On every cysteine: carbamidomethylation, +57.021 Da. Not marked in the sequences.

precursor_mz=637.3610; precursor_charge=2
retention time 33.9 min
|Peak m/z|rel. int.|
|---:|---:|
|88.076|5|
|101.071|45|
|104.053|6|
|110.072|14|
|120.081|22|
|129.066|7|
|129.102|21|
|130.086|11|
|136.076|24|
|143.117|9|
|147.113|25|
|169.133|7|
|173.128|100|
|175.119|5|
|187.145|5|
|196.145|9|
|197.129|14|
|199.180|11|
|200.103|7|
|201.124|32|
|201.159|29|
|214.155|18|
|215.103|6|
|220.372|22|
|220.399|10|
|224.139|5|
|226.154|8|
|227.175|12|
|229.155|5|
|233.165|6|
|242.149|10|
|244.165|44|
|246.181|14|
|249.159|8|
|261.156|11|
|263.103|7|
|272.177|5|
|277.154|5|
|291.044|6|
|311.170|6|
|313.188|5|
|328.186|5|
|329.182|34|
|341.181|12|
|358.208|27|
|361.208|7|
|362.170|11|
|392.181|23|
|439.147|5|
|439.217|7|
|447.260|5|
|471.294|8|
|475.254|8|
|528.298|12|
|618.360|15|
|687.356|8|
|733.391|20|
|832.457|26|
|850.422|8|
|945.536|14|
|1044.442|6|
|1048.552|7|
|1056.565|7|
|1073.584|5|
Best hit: SIQIVDFINPK
Posterior probability: 0.99
Monoisotopic mass: 1272.7078 Da
Mass error: -0.3 ppm
Intensity explained: 62%
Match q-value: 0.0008
Source protein: Coatomer subunit gamma (PF3D7_1145100, Q8IHR6)
Taxon: Plasmodium falciparum
Residues whose order the peaks leave open: S1-I2
Peak labels:
immonium Q 101.07
immonium F 120.08
y1-H2O 129.10
y1-NH3 130.09
y1 147.11
a2 173.13
b2 201.12
internal-IQ-CO 214.16
internal-VD 215.10
y2-H2O 226.15
internal-IQ 242.15
y2 244.17
internal-DF 263.10
b3-H2O 311.17
internal-IVD 328.19
b3 329.18
y3-NH3 341.18
y3 358.21
internal-VDF 362.17
y4 471.29
internal-IVDF 475.25
y9-H2O++ 528.30
y5 618.36
y6 733.39
y7 832.46
y8 945.54
y9-NH3 1056.57

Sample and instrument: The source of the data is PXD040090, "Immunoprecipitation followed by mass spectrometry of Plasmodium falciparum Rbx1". The sample was prepared from Plasmodium falciparum 3D7. Sample details: genotype: episomal PfRbx1-myc expression; treatment: Myc-Trap immunoprecipitation; extract: anti-Myc immunoprecipitate eluate. The digest was prepared with trypsin. Acquisition details: instrument Q Exactive HF, fragmentation HCD.